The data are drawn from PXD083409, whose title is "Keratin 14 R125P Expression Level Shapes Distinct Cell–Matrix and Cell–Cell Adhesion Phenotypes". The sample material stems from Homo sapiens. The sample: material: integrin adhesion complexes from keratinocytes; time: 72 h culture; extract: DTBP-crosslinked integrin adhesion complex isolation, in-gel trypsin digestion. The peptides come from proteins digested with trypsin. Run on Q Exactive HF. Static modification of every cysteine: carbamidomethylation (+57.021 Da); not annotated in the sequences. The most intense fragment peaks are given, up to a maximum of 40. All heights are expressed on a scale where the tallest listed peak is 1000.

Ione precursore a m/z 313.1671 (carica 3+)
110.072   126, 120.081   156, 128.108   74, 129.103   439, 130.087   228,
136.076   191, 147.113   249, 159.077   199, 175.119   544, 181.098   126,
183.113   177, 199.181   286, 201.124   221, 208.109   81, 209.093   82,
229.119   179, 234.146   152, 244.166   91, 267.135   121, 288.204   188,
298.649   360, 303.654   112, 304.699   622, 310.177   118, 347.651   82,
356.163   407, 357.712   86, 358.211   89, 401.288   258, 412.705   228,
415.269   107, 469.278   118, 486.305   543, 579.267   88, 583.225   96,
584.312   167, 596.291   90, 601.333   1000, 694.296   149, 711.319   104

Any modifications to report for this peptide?
Modified: yes (oxidation on M6).

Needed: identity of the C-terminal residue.
Residue: lysine (K).

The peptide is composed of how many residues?
Residues: 7.

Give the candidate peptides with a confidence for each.
IICKEM[Oxidation]K - highly likely

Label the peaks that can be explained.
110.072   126 n/a, 120.081   156 n/a, 128.108   74 n/a, 129.103   439 y1-H2O, 130.087   228 y1-NH3,
136.076   191 n/a, 147.113   249 y1, 159.077   199 n/a, 175.119   544 n/a, 181.098   126 n/a,
183.113   177 n/a, 199.181   286 a2, 201.124   221 n/a, 208.109   81 n/a, 209.093   82 n/a,
229.119   179 n/a, 234.146   152 n/a, 244.166   91 n/a, 267.135   121 n/a, 288.204   188 n/a,
298.649   360 n/a, 303.654   112 n/a, 304.699   622 n/a, 310.177   118 n/a, 347.651   82 y5-NH3 2+,
356.163   407 y5 2+, 357.712   86 n/a, 358.211   89 n/a, 401.288   258 n/a, 412.705   228 y6 2+,
415.269   107 n/a, 469.278   118 n/a, 486.305   543 n/a, 579.267   88 n/a, 583.225   96 n/a,
584.312   167 n/a, 596.291   90 n/a, 601.333   1000 n/a, 694.296   149 y5-NH3, 711.319   104 y5

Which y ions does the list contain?
y1, y5 and y6.